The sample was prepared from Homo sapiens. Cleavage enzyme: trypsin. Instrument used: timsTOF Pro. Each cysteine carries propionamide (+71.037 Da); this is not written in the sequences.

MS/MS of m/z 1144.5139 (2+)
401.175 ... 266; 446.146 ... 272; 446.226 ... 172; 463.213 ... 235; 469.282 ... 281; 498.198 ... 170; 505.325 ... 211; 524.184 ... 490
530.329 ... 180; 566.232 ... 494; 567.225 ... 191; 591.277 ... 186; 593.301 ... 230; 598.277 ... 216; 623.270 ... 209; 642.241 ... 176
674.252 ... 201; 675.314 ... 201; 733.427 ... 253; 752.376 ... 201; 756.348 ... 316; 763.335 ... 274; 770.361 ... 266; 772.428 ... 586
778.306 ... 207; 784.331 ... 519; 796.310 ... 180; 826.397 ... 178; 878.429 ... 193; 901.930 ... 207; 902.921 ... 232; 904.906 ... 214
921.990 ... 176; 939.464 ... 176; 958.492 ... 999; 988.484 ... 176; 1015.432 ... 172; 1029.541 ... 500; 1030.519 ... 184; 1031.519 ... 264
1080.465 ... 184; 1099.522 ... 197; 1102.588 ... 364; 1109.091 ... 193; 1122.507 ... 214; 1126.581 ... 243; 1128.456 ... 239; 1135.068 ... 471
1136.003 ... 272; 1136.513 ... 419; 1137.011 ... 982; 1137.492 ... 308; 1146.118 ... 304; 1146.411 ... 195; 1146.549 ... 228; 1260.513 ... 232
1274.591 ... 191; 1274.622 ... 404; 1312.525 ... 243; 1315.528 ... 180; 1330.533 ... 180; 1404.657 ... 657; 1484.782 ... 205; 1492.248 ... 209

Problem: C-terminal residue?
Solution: That is arginine (R).

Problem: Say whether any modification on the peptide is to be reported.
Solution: No.

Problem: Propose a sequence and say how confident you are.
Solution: LCYDAFTENMAGENQLLER (very high)

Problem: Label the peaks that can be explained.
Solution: 530.329 (y4), 566.232 (b4), 772.428 (y6), 784.331 (b6), 826.397 (y14(2+)), 958.492 (y8), 1029.541 (y9), 1128.456 (b9), 1136.003 (parent-17(2+)), 1136.513 (parent-17(2+) M+1), 1137.011 (parent-17(2+) M+2), 1274.622 (y11), 1312.525 (b11-18), 1330.533 (b11)

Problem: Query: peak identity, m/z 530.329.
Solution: The signal at m/z 530.329 corresponds to y4, namely the last 4 residues (LLER), charge 1+.

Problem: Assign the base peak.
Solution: The m/z 958.492 peak is y8, meaning the last 8 residues (GENQLLER), charge 1+.

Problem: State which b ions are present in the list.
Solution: b4, b6, b9 and b11.